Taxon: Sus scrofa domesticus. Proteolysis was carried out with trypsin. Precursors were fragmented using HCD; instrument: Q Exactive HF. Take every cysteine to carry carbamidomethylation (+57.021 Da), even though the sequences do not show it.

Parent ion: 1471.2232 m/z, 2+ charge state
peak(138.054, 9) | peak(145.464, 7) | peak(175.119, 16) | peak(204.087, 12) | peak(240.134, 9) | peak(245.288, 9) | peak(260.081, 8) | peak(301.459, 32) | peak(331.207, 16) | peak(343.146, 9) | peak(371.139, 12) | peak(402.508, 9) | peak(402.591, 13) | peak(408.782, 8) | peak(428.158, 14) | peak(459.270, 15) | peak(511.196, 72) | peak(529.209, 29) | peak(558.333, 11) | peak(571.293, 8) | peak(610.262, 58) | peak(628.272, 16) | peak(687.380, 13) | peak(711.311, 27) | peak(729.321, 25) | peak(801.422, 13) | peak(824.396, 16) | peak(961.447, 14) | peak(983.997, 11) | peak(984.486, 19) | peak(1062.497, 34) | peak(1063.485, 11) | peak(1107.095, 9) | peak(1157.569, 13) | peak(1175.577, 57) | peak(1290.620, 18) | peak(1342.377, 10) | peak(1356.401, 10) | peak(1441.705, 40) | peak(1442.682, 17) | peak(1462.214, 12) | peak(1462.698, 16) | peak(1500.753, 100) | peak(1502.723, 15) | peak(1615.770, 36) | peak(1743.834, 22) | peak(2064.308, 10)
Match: [-17.0265]-QCVGTVTLDQIKDPLDITCNEVQGVR (99%)
Modified residues: cyclisation to pyroglutamate on the N-terminus | Elemental formula: C123H205N35O44S2 | Explained intensity: 76% | Cleavages seen: 17 of 25 | Precursor neutral mass: 2940.432 Da | Stretches of unproven order: Q1-V3, L8-K12, P14-L15, G24-V25
Peak annotations:
  1500.75 y13
  511.20 b5-H2O
  610.26 b6-H2O
  1175.58 y10
  1441.71 b13
  1615.77 y14
  1062.50 y9
  529.21 b5
  711.31 b7-H2O
  729.32 b7
  984.49 y17-NH3 2+
  1290.62 y11
  175.12 y1
  331.21 y3
  824.40 b8-H2O
  1462.70 precursor-NH3 2+
  628.27 b6
  459.27 y4
  961.45 y8
  428.16 b4
  1157.57 y20 2+
  801.42 y7
  687.38 y6
  1462.21 precursor-H2O 2+
  371.14 b3
  558.33 y5
  984.00 y17-H2O 2+
  343.15 a3